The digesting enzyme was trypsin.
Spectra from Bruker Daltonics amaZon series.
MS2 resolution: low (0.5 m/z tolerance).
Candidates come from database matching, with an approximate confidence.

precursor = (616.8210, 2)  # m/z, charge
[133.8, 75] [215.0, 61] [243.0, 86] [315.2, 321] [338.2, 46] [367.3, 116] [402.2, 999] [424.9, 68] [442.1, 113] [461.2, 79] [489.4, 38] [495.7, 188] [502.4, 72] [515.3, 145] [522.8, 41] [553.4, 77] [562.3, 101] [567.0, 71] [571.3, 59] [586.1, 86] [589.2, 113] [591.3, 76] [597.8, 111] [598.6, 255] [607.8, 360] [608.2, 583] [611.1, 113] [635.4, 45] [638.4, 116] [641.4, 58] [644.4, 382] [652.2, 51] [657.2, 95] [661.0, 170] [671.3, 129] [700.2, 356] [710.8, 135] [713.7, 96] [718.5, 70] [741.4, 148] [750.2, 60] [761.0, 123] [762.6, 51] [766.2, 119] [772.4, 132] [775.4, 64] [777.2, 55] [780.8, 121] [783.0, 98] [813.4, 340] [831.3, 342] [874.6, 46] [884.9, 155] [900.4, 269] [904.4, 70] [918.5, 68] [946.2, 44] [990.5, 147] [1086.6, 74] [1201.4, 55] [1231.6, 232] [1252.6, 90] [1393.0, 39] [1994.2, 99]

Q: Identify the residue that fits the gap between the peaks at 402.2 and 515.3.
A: The observed gap, 113.1, agrees with the residue mass of leucine or isoleucine (L/I), 113.1.

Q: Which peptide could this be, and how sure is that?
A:
#1 EISMQELSPAK (99%)

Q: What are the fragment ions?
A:
y3 315.2
y4 402.2
y5 515.3
y6 644.4
y7 772.4
y9 990.5
y9(2+) 495.7
b2 243.0
b4 461.2
b5 589.2
b6 718.5
b7 831.3
b8 918.5
b5-18 571.3
b6-18 700.2
b7-18 813.4
b8-18 900.4
a2 215.0
prec-18(2+) 608.2

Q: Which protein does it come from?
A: Aspartate-semialdehyde dehydrogenase (asd, A0A975BGJ0), residues 311 to 321.

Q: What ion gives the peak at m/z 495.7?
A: The ion at m/z 495.7 is y9(2+), corresponding to the last 9 residues (SMQELSPAK), charge 2+.

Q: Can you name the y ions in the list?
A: y3, y4, y5, y6, y7 and y9.

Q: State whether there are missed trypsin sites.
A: No, none.